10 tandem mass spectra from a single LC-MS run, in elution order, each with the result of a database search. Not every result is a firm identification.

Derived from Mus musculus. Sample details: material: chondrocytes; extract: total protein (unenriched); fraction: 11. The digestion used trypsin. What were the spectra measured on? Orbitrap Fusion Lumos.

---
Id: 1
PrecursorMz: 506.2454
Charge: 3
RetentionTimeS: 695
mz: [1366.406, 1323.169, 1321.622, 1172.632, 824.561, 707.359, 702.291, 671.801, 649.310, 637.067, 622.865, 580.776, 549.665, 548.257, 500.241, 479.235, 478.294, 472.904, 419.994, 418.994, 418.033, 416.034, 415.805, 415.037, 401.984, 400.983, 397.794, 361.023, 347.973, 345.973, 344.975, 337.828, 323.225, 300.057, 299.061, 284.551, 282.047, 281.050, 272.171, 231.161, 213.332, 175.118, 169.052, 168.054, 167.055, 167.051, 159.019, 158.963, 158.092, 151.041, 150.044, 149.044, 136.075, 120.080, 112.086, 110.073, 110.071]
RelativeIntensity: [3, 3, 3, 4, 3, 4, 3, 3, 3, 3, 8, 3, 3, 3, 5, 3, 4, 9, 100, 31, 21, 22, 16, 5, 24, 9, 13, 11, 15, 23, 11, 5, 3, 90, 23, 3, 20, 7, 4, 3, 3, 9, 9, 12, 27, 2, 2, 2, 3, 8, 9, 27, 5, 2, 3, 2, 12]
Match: no confident match
Precursor neutral mass: 1515.714 Da

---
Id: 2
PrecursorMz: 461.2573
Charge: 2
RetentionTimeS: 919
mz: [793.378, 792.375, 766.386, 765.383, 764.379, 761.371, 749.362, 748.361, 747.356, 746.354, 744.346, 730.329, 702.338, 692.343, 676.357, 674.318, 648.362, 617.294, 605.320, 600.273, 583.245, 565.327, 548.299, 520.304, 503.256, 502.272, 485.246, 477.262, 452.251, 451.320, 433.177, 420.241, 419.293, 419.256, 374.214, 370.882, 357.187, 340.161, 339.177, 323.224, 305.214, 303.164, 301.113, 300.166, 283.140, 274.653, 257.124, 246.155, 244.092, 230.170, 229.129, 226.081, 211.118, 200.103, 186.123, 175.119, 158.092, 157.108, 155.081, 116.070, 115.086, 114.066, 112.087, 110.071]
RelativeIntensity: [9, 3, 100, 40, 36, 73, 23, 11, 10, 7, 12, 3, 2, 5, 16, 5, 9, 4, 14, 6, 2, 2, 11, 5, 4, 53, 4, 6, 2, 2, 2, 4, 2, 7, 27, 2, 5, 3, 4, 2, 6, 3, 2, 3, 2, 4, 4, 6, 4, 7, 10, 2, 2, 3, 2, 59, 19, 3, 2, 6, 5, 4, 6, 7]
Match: (+304.21)-GGEGAAR - 0.20 or (+304.21)-GEGGAAR - 0.10 or another sequence or form - 0.70
Precursor neutral mass: 920.500 Da
Annotation (best match):
175.119	y1
374.214	y4
158.092	y1-NH3
676.357	b5
605.320	b4
548.299	b3
229.129	y2-NH3
648.362	a5
419.256	b2
246.155	y2
112.087	imm. R-NH3
305.214	cleaved tag
520.304	a3
357.187	y4-NH3
485.246	y5-H2O
244.092	internal GEG
503.256	y5
300.166	y3-NH3
200.103	internal GAA
157.108	y1-H2O
452.251	parent-H2O^2+
226.081	internal GEG-H2O

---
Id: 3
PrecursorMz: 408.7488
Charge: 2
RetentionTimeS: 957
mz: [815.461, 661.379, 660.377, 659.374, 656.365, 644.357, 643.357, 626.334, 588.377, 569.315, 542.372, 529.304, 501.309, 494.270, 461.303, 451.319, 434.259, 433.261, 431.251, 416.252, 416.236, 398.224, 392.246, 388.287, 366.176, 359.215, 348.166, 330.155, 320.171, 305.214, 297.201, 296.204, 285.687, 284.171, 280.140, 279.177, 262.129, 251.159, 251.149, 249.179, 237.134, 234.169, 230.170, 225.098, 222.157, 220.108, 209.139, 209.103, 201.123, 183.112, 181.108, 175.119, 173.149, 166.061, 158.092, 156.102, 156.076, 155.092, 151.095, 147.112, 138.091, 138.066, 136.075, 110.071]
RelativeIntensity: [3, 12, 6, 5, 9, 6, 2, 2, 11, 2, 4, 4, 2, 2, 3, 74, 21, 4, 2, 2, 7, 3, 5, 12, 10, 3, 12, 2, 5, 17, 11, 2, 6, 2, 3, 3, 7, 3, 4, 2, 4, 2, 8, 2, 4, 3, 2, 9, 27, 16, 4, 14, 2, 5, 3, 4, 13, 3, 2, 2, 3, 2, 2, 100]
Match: no confident match
Precursor neutral mass: 815.483 Da

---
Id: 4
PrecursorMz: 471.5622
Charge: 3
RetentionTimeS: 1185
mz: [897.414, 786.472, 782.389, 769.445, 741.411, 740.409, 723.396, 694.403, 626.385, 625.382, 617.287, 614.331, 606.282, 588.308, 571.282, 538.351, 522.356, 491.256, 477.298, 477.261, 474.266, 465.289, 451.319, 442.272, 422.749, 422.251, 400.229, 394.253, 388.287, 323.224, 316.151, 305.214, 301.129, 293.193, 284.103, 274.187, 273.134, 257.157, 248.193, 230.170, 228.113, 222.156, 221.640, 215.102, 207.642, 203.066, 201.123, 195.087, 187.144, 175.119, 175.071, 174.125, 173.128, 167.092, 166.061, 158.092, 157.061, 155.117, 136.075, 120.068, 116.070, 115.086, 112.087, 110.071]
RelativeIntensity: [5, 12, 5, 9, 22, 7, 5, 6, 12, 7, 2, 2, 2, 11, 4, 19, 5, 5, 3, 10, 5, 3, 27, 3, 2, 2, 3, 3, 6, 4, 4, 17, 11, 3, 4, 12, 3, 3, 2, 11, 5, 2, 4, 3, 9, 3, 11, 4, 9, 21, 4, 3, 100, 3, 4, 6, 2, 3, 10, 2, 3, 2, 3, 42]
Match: (+304.21)-HSYDDGASTR - 0.40 or another sequence or form - 0.60
Precursor neutral mass: 1411.665 Da
Annotation:
110.071	imm. H
175.119	y1
305.214	cleaved tag
136.075	imm. Y
158.092	y1-NH3
491.256	y5
221.640	b1^2+
442.272	b1
112.087	imm. R-NH3
606.282	y6

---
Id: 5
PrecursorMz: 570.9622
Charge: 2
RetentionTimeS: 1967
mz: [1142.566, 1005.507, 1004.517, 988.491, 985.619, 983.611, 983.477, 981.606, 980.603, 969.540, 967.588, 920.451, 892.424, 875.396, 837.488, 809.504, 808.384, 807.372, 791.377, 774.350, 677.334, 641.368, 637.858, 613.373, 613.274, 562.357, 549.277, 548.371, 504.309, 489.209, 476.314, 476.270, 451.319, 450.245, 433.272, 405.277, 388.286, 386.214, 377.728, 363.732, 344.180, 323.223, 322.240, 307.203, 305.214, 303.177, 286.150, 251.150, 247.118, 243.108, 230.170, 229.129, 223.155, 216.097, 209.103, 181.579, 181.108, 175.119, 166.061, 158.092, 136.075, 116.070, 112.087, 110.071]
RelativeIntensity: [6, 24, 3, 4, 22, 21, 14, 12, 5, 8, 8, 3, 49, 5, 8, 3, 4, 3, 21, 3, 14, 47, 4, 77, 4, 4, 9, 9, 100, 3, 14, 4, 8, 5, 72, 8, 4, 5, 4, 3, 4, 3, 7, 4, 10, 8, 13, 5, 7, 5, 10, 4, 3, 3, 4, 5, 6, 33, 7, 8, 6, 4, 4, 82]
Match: unassigned
Precursor neutral mass: 1139.910 Da

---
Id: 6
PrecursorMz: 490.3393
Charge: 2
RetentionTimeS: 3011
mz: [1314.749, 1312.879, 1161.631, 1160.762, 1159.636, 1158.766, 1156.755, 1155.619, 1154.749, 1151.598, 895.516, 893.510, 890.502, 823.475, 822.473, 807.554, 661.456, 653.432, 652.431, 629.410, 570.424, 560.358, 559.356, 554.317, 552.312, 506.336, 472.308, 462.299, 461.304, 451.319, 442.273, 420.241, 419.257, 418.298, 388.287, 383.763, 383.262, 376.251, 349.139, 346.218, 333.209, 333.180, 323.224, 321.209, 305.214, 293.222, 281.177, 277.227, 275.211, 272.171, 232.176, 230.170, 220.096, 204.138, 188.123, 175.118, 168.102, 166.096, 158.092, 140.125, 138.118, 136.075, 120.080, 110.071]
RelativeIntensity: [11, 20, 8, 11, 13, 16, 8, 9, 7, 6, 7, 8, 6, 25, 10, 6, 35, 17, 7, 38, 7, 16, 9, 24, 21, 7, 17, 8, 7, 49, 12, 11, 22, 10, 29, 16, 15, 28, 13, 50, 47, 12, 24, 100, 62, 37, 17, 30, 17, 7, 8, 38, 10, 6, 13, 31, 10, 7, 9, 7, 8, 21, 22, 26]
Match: not identified
Precursor neutral mass: 978.664 Da

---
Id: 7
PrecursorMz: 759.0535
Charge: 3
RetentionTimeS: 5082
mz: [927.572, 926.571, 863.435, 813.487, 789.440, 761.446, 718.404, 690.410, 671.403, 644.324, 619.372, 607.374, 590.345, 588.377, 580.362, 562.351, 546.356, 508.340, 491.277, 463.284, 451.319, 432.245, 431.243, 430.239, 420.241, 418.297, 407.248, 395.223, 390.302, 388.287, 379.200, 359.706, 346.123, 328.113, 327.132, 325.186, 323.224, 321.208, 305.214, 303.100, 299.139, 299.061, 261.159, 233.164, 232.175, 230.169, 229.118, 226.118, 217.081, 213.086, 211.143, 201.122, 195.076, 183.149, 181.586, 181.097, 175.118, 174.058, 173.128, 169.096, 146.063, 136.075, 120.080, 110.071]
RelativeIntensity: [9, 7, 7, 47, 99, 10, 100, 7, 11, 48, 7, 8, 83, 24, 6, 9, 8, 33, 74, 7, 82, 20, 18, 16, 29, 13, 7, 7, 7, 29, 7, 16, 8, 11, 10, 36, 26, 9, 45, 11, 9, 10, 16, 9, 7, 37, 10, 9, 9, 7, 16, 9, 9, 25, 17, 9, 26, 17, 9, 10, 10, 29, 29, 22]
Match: (+42.01)-METDVTSDTVEVLPQHK(+304.21) - 0.75 or another sequence or form - 0.25
Precursor neutral mass: 2274.139 Da
Annotation:
451.319	y1
813.487	y4
305.214	cleaved tag
588.377	y2
110.071	imm. H
174.058	b1
303.100	b2
146.063	a1
407.248	y4^2+
926.571	y5

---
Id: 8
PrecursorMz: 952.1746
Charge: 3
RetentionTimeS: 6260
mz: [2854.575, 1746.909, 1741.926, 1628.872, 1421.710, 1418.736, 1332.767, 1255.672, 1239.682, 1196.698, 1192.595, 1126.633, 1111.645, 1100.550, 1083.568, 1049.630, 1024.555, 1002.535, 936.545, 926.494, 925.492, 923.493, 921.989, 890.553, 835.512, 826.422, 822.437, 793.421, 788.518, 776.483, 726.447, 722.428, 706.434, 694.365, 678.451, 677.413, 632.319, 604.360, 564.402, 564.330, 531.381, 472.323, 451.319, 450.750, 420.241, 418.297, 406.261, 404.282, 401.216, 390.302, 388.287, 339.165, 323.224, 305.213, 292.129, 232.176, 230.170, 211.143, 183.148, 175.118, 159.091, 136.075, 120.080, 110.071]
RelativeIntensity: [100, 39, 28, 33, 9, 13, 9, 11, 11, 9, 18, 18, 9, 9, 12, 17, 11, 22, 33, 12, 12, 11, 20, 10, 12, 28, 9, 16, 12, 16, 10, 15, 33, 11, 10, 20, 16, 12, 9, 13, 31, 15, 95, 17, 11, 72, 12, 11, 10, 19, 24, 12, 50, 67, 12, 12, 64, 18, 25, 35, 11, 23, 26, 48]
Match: (+304.21)-HEMVVYEAASAIVNLPGC(+57.02)SAK(+304.21) - 0.80 or another sequence or form - 0.20
Precursor neutral mass: 2853.502 Da
Annotation:
451.319	y1
305.213	cleaved tag
110.071	imm. H
136.075	imm. Y
1192.595	b7
450.750	b5^2+
632.319	b8^2+
923.493	y6
401.216	b4^2+
1421.710	b10

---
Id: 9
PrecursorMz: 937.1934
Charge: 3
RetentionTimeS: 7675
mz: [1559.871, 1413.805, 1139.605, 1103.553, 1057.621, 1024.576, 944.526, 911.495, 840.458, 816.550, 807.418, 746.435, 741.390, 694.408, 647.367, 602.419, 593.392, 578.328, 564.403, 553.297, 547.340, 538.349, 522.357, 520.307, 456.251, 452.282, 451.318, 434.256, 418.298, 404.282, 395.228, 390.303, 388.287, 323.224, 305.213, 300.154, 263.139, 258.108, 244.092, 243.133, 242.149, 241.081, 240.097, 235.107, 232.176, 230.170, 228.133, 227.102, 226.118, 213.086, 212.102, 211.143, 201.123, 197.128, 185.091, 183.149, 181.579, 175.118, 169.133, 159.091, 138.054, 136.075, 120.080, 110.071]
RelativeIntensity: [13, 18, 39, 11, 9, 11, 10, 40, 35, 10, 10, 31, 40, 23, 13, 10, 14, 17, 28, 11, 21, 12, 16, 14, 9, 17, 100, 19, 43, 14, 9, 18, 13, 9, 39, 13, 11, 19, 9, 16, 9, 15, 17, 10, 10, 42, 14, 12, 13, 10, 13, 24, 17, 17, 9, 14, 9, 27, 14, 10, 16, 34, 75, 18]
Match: not identified
Precursor neutral mass: 2808.558 Da

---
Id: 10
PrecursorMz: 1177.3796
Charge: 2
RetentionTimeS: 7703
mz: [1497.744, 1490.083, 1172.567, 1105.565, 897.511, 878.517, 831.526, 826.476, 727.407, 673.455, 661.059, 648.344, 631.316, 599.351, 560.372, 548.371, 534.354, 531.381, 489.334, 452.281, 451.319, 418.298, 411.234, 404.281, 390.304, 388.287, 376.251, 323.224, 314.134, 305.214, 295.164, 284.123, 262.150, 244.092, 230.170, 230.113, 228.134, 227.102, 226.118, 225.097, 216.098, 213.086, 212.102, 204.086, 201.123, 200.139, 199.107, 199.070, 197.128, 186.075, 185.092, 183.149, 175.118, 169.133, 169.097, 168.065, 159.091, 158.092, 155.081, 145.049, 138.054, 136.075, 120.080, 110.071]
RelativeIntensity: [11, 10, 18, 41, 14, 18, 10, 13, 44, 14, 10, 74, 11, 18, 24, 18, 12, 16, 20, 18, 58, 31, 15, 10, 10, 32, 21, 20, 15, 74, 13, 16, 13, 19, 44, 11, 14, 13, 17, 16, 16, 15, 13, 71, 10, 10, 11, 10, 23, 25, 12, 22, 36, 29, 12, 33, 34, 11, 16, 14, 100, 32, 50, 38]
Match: unidentified
Precursor neutral mass: 2352.745 Da